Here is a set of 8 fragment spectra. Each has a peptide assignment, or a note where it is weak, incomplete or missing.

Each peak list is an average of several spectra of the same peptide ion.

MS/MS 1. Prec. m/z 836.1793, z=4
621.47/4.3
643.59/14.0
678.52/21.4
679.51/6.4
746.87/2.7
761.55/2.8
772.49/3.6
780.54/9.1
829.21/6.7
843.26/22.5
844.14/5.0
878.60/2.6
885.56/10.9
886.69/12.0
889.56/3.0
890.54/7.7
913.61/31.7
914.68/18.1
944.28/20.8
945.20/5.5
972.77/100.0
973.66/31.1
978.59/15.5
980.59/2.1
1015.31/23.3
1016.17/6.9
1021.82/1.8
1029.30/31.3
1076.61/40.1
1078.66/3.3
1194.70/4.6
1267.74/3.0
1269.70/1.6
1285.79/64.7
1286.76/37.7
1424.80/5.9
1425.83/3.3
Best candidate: DLRFPHFPAIDDLFSDGIPLPAQTGFDAIR
Est. probability: 90%
PTMs: none
Stretches of unproven order: L2-F7, P8-I10, L13-F14, P19-P21, A22-T24, F26-R30
Peaks accounted for:
621.47/4.3 <y5>
643.59/14.0 <y12^2>
678.52/21.4 <y6>
679.51/6.4 <y6 M+1>
746.87/2.7 <none>
761.55/2.8 <y7-H2O>
772.49/3.6 <none>
780.54/9.1 <none>
829.21/6.7 <none>
843.26/22.5 <b14^2>
844.14/5.0 <none>
878.60/2.6 <none>
885.56/10.9 <a7>
886.69/12.0 <b15^2>
889.56/3.0 <y8-H2O>
890.54/7.7 <y8-NH3>
913.61/31.7 <b7>
914.68/18.1 <b7 M+1>
944.28/20.8 <b16^2>
945.20/5.5 <none>
972.77/100.0 <b17^2>
973.66/31.1 <none>
978.59/15.5 <y9>
980.59/2.1 <none>
1015.31/23.3 <none>
1016.17/6.9 <none>
1021.82/1.8 <none>
1029.30/31.3 <b18^2>
1076.61/40.1 <y29^3>
1078.66/3.3 <none>
1194.70/4.6 <b10>
1267.74/3.0 <y12-H2O>
1269.70/1.6 <none>
1285.79/64.7 <y12>
1286.76/37.7 <y12 M+1>
1424.80/5.9 <b12>
1425.83/3.3 <none>

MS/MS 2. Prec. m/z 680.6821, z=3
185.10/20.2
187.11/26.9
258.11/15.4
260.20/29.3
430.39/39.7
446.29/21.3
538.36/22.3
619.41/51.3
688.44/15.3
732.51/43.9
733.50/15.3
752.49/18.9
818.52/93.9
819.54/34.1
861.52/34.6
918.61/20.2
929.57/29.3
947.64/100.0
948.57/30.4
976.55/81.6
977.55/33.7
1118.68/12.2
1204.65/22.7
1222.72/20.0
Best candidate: EIASHVLEDVELC(cam)DGILK
Est. probability: 90%
PTMs: carbamidomethylation on C13
Stretches of unproven order: E1-H5, V6-E11, L12-D14, L17-K18
Peaks accounted for:
185.10/20.2 <none>
187.11/26.9 <y3^2>
258.11/15.4 <none>
260.20/29.3 <y2>
430.39/39.7 <y4>
446.29/21.3 <none>
538.36/22.3 <b5>
619.41/51.3 <b6-H2O>
688.44/15.3 <y6-NH3>
732.51/43.9 <b7-H2O>
733.50/15.3 <b7-H2O M+1>
752.49/18.9 <none>
818.52/93.9 <y7>
819.54/34.1 <y7 M+1>
861.52/34.6 <b8-H2O>
918.61/20.2 <none>
929.57/29.3 <y8-H2O>
947.64/100.0 <y8 or b17^2>
948.57/30.4 <none>
976.55/81.6 <b9-H2O>
977.55/33.7 <b9-H2O M+1>
1118.68/12.2 <none>
1204.65/22.7 <b11-H2O>
1222.72/20.0 <b11>

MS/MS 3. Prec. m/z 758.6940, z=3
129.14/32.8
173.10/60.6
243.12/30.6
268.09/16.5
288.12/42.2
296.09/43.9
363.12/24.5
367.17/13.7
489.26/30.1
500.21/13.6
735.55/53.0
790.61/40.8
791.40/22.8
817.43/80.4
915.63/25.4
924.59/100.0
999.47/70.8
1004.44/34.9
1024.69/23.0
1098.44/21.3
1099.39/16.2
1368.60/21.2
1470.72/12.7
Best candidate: EPSLSYQTSDYWSQIADKR
Est. probability: 90%
PTMs: none
Stretches of unproven order: E1-P2, S3-L4, S5-Q7, S9-W12, S13-I15, A16-R19
Peaks accounted for:
129.14/32.8 <none>
173.10/60.6 <none>
243.12/30.6 <none>
268.09/16.5 <none>
288.12/42.2 <none>
296.09/43.9 <b3-H2O>
363.12/24.5 <none>
367.17/13.7 <none>
489.26/30.1 <y4>
500.21/13.6 <none>
735.55/53.0 <y12^2>
790.61/40.8 <y13-H2O^2>
791.40/22.8 <none>
817.43/80.4 <y7>
915.63/25.4 <y15-H2O^2>
924.59/100.0 <y15^2>
999.47/70.8 <none>
1004.44/34.9 <none>
1024.69/23.0 <y17^2>
1098.44/21.3 <none>
1099.39/16.2 <none>
1368.60/21.2 <y11>
1470.72/12.7 <none>

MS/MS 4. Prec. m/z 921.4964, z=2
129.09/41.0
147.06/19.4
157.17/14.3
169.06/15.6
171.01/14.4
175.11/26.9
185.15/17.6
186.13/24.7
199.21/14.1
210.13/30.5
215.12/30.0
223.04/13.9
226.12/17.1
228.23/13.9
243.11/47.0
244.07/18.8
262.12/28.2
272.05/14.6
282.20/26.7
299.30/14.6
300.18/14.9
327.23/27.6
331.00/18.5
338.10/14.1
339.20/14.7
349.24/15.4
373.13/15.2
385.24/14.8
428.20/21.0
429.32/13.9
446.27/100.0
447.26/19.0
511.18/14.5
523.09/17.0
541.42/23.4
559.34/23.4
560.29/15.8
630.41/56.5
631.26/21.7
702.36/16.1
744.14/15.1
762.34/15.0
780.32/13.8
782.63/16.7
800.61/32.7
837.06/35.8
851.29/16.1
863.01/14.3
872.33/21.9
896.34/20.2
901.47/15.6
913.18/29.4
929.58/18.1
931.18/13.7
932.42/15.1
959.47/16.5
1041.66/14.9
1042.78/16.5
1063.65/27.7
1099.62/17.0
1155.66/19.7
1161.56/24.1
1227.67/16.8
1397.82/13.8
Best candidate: ELLSGDKEGLLQLPSDK
Est. probability: 99%
PTMs: none
Stretches of unproven order: E1-L2, S4-D6
Peaks accounted for:
129.09/41.0 <y1-H2O>
147.06/19.4 <y1>
157.17/14.3 <none>
169.06/15.6 <none>
171.01/14.4 <none>
175.11/26.9 <none>
185.15/17.6 <none>
186.13/24.7 <none>
199.21/14.1 <none>
210.13/30.5 <none>
215.12/30.0 <a2>
223.04/13.9 <none>
226.12/17.1 <none>
228.23/13.9 <none>
243.11/47.0 <b2>
244.07/18.8 <none>
262.12/28.2 <y2>
272.05/14.6 <none>
282.20/26.7 <none>
299.30/14.6 <none>
300.18/14.9 <none>
327.23/27.6 <none>
331.00/18.5 <none>
338.10/14.1 <b3-H2O>
339.20/14.7 <none>
349.24/15.4 <y3>
373.13/15.2 <none>
385.24/14.8 <none>
428.20/21.0 <none>
429.32/13.9 <none>
446.27/100.0 <y4>
447.26/19.0 <y4 M+1>
511.18/14.5 <none>
523.09/17.0 <none>
541.42/23.4 <none>
559.34/23.4 <y5>
560.29/15.8 <none>
630.41/56.5 <none>
631.26/21.7 <none>
702.36/16.1 <none>
744.14/15.1 <y14^2>
762.34/15.0 <none>
780.32/13.8 <none>
782.63/16.7 <none>
800.61/32.7 <y7 or y15^2>
837.06/35.8 <none>
851.29/16.1 <none>
863.01/14.3 <none>
872.33/21.9 <b8>
896.34/20.2 <none>
901.47/15.6 <none>
913.18/29.4 <none>
929.58/18.1 <b9>
931.18/13.7 <none>
932.42/15.1 <none>
959.47/16.5 <none>
1041.66/14.9 <none>
1042.78/16.5 <none>
1063.65/27.7 <none>
1099.62/17.0 <y10>
1155.66/19.7 <b11>
1161.56/24.1 <none>
1227.67/16.8 <y11>
1397.82/13.8 <none>

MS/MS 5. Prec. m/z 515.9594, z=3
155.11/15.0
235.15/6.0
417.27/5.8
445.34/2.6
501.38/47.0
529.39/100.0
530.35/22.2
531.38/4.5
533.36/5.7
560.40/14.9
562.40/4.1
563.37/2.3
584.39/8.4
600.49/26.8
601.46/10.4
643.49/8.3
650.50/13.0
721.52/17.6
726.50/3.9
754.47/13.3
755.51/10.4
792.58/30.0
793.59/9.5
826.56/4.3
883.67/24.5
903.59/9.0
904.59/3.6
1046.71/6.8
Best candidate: AELDAYLVASPIRK
Est. probability: 60%
Not ruled out: none of these, 40%
Peaks accounted for:
155.11/15.0 <none>
235.15/6.0 <none>
417.27/5.8 <none>
445.34/2.6 <none>
501.38/47.0 <none>
529.39/100.0 <none>
530.35/22.2 <none>
531.38/4.5 <none>
533.36/5.7 <none>
560.40/14.9 <none>
562.40/4.1 <none>
563.37/2.3 <none>
584.39/8.4 <none>
600.49/26.8 <y5>
601.46/10.4 <y5 M+1>
643.49/8.3 <none>
650.50/13.0 <none>
721.52/17.6 <none>
726.50/3.9 <none>
754.47/13.3 <none>
755.51/10.4 <none>
792.58/30.0 <none>
793.59/9.5 <none>
826.56/4.3 <none>
883.67/24.5 <y8>
903.59/9.0 <none>
904.59/3.6 <none>
1046.71/6.8 <y9>

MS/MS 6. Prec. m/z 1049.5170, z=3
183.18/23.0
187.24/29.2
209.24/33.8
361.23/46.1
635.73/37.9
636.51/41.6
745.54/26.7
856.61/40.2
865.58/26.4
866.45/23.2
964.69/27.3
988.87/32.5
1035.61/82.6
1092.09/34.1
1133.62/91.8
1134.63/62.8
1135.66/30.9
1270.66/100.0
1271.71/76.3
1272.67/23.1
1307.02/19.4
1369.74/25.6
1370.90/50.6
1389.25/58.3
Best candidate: ALDAPIFHVNGDDLEAVVHVC(cam)ELAAEWR
Est. probability: 90%
PTMs: carbamidomethylation on C21
Stretches of unproven order: A1-H8, N10-V17, V20-E22, L23-E26, W27-R28
Peaks accounted for:
183.18/23.0 <none>
187.24/29.2 <none>
209.24/33.8 <none>
361.23/46.1 <y2>
635.73/37.9 <none>
636.51/41.6 <none>
745.54/26.7 <y6>
856.61/40.2 <none>
865.58/26.4 <b8>
866.45/23.2 <none>
964.69/27.3 <b9>
988.87/32.5 <none>
1035.61/82.6 <none>
1092.09/34.1 <y19^2>
1133.62/91.8 <y9>
1134.63/62.8 <y9 M+1>
1135.66/30.9 <none>
1270.66/100.0 <y10>
1271.71/76.3 <y10 M+1>
1272.67/23.1 <none>
1307.02/19.4 <none>
1369.74/25.6 <y11>
1370.90/50.6 <none>
1389.25/58.3 <none>

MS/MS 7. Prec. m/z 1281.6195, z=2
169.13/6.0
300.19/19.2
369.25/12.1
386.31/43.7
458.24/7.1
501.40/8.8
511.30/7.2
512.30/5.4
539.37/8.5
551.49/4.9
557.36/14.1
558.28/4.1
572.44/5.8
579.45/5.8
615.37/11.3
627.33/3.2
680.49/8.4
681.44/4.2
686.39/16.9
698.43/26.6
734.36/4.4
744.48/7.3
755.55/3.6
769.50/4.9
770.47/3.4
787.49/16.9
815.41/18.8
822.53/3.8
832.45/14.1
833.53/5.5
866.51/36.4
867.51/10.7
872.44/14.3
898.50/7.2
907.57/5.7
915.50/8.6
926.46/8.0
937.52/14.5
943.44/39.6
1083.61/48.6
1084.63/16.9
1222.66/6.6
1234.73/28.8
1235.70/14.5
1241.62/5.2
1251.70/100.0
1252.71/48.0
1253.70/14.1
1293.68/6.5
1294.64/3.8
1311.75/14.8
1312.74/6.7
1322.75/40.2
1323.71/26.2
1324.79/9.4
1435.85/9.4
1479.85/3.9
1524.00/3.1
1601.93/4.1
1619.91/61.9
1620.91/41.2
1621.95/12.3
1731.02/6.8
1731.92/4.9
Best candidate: APDSSVEEQPSLAPAPAQSQADPAAK
Est. probability: 99%
PTMs: none
Stretches of unproven order: A1-P2, D3-S5, P10-S11, P14-A15, P16-A17, S19-Q20, P23-K26
Peaks accounted for:
169.13/6.0 <b2>
300.19/19.2 <none>
369.25/12.1 <y4-NH3>
386.31/43.7 <y4>
458.24/7.1 <b5>
501.40/8.8 <y5>
511.30/7.2 <none>
512.30/5.4 <none>
539.37/8.5 <b6-H2O>
551.49/4.9 <none>
557.36/14.1 <b6>
558.28/4.1 <b6 M+1>
572.44/5.8 <y6>
579.45/5.8 <none>
615.37/11.3 <none>
627.33/3.2 <none>
680.49/8.4 <none>
681.44/4.2 <none>
686.39/16.9 <b7>
698.43/26.6 <none>
734.36/4.4 <none>
744.48/7.3 <none>
755.55/3.6 <none>
769.50/4.9 <y8-H2O>
770.47/3.4 <none>
787.49/16.9 <y8>
815.41/18.8 <b8>
822.53/3.8 <none>
832.45/14.1 <none>
833.53/5.5 <none>
866.51/36.4 <none>
867.51/10.7 <none>
872.44/14.3 <none>
898.50/7.2 <y9-NH3>
907.57/5.7 <none>
915.50/8.6 <y9>
926.46/8.0 <b9-NH3>
937.52/14.5 <none>
943.44/39.6 <b9>
1083.61/48.6 <y11>
1084.63/16.9 <y11 M+1>
1222.66/6.6 <b12-H2O>
1234.73/28.8 <y13-NH3>
1235.70/14.5 <y13-NH3 M+1>
1241.62/5.2 <none>
1251.70/100.0 <y13>
1252.71/48.0 <y13 M+1>
1253.70/14.1 <none>
1293.68/6.5 <b13-H2O>
1294.64/3.8 <none>
1311.75/14.8 <b13>
1312.74/6.7 <b13 M+1>
1322.75/40.2 <y14>
1323.71/26.2 <y14 M+1>
1324.79/9.4 <none>
1435.85/9.4 <y15>
1479.85/3.9 <b15>
1524.00/3.1 <none>
1601.93/4.1 <y17-H2O>
1619.91/61.9 <y17>
1620.91/41.2 <y17 M+1>
1621.95/12.3 <none>
1731.02/6.8 <y18-NH3>
1731.92/4.9 <y18-NH3 M+1>

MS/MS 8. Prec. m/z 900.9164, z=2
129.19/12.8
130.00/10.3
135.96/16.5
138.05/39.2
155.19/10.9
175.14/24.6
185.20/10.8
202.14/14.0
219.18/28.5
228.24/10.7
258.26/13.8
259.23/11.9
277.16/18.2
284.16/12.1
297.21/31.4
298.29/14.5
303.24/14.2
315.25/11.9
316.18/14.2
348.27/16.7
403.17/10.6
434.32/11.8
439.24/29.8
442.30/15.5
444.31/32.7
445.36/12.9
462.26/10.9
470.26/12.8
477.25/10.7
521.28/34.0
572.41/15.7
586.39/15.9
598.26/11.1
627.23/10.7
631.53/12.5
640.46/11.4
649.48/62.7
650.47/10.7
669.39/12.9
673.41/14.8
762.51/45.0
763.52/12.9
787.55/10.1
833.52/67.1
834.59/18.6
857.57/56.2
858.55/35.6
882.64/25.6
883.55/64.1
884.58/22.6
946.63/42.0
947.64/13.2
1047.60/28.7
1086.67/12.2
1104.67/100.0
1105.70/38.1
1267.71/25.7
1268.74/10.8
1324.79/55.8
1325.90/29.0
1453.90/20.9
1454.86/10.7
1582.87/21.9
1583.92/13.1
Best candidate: AM(ox)EEGYGTLAIQSMQR
Est. probability: 99%
PTMs: oxidation on M2
Stretches of unproven order: A1-M2
Peaks accounted for:
129.19/12.8 <none>
130.00/10.3 <none>
135.96/16.5 <none>
138.05/39.2 <none>
155.19/10.9 <none>
175.14/24.6 <y1>
185.20/10.8 <none>
202.14/14.0 <b2-NH3>
219.18/28.5 <b2>
228.24/10.7 <none>
258.26/13.8 <none>
259.23/11.9 <none>
277.16/18.2 <none>
284.16/12.1 <none>
297.21/31.4 <none>
298.29/14.5 <none>
303.24/14.2 <y2>
315.25/11.9 <none>
316.18/14.2 <none>
348.27/16.7 <b3>
403.17/10.6 <none>
434.32/11.8 <y3>
439.24/29.8 <none>
442.30/15.5 <none>
444.31/32.7 <none>
445.36/12.9 <none>
462.26/10.9 <none>
470.26/12.8 <none>
477.25/10.7 <b4>
521.28/34.0 <y4>
572.41/15.7 <none>
586.39/15.9 <none>
598.26/11.1 <none>
627.23/10.7 <none>
631.53/12.5 <none>
640.46/11.4 <none>
649.48/62.7 <y5>
650.47/10.7 <y5 M+1>
669.39/12.9 <a6>
673.41/14.8 <none>
762.51/45.0 <y6>
763.52/12.9 <y6 M+1>
787.55/10.1 <none>
833.52/67.1 <y7>
834.59/18.6 <y7 M+1>
857.57/56.2 <none>
858.55/35.6 <none>
882.64/25.6 <none>
883.55/64.1 <none>
884.58/22.6 <none>
946.63/42.0 <y8>
947.64/13.2 <y8 M+1>
1047.60/28.7 <y9>
1086.67/12.2 <y10-H2O>
1104.67/100.0 <y10>
1105.70/38.1 <y10 M+1>
1267.71/25.7 <y11>
1268.74/10.8 <y11 M+1>
1324.79/55.8 <y12>
1325.90/29.0 <y12 M+1>
1453.90/20.9 <y13>
1454.86/10.7 <y13 M+1>
1582.87/21.9 <y14>
1583.92/13.1 <y14 M+1>

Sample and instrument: The sample was taken from Zea mays. MS2 fragmentation method: HCD. Fragment m/z values are accurate only to about 0.5.